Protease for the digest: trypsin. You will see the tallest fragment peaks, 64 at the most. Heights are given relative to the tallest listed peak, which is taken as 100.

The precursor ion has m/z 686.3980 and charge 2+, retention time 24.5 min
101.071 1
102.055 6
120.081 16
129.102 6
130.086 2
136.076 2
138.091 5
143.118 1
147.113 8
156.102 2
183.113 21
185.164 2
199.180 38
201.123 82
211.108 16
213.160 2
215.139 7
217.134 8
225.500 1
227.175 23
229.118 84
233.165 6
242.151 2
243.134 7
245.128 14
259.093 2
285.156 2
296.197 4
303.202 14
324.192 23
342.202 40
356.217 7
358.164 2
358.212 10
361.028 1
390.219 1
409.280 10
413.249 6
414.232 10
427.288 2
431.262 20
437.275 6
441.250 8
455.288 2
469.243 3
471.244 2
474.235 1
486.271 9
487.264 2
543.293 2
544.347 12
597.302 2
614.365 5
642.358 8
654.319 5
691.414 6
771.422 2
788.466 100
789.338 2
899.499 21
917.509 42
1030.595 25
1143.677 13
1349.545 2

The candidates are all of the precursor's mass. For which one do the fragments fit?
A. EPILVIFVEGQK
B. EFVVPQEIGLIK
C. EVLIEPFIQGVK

C (EVLIEPFIQGVK). Matched b and y ions stand at 1 for A, 1 for B and 12 for C.

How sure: high, 99%
Fragment ions: 147.113 (y1 +K) | 303.202 (y3 +GV) | 431.262 (y4 +Q) | 544.347 (y5 +I) | 691.414 (y6 +F) | 788.466 (y7 +P) | 917.509 (y8 +E) | 1030.595 (y9 +I) | 1143.677 (y10 +L) | 229.118 (b2 +EV) | 342.202 (b3 +L) | 455.288 (b4 +I) | 129.102 (y1-H2O) | 130.086 (y1-NH3) | 413.249 (y4-H2O) | 414.232 (y4-NH3) | 899.499 (y8-H2O) | 211.108 (b2-H2O) | 324.192 (b3-H2O) | 437.275 (b4-H2O) | 102.055 (a1) | 201.123 (a2) | 427.288 (a4) | 185.164 (VL-CO internal) | 199.180 (LI-CO internal) | 213.160 (VL internal) | 215.139 (IE-CO internal) | 217.134 (PF-CO internal) | 227.175 (LI internal) | 242.151 (IQ internal) | 243.134 (IE internal) | 245.128 (PF internal) | 285.156 (QGV internal) | 356.217 (LIE internal) | 358.212 (PFI internal) | 486.271 (PFIQ internal) | 543.293 (PFIQG internal) | 642.358 (PFIQGV internal) | 101.071 (Q immonium) | 120.081 (F immonium)